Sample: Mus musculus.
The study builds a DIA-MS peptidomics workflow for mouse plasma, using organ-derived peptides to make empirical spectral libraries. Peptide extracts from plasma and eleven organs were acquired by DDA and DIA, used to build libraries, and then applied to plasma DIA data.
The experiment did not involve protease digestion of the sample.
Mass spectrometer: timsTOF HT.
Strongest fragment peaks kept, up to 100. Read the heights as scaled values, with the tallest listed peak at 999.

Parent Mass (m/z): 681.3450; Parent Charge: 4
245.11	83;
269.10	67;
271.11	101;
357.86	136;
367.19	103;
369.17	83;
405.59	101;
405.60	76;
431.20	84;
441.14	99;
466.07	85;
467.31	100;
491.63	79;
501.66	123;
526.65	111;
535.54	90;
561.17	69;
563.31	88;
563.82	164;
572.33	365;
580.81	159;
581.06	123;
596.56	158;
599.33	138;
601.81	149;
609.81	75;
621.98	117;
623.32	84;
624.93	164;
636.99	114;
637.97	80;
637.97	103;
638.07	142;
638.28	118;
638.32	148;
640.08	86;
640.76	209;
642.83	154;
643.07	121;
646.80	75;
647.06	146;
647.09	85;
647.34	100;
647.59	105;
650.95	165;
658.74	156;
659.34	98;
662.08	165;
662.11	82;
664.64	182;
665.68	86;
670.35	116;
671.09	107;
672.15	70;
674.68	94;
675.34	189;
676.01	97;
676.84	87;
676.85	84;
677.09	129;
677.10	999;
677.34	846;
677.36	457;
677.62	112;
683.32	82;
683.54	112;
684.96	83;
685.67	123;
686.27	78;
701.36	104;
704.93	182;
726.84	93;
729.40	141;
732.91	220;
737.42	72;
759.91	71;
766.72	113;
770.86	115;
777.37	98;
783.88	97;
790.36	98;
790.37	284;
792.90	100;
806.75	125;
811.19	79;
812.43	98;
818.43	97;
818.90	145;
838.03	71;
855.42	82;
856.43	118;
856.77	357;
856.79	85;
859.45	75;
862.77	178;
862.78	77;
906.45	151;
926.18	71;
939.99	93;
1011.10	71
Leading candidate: ATDDRREGMTAFVEKRKANFKDH
Probability correct: 0.90
Elemental formula: C115H184N38O37S | Matched intensity: 15% | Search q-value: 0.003 | Taxon: Mus musculus | Measured neutral mass: 2721.351 Da | Order not fixed by the main ion series: A1-D3, D4-E7, G8-A11, F12-E14, K15-R16, K17-K21
Assigned peaks:
271.11	y(2)
563.31	y(9)-H2O(2+)
563.82	y(9)-NH3(2+)
572.33	y(9)(2+)
621.98	b(16)(3+)
676.84	prec-H2O(4+)
677.09	prec-NH3(4+)
677.36	y(11)-H2O(2+)
759.91	y(12)(2+)
790.36	b(14)(2+)
812.43	y(20)(3+)
856.43	b(22)(3+)
859.45	y(7)
939.99	y(16)(2+)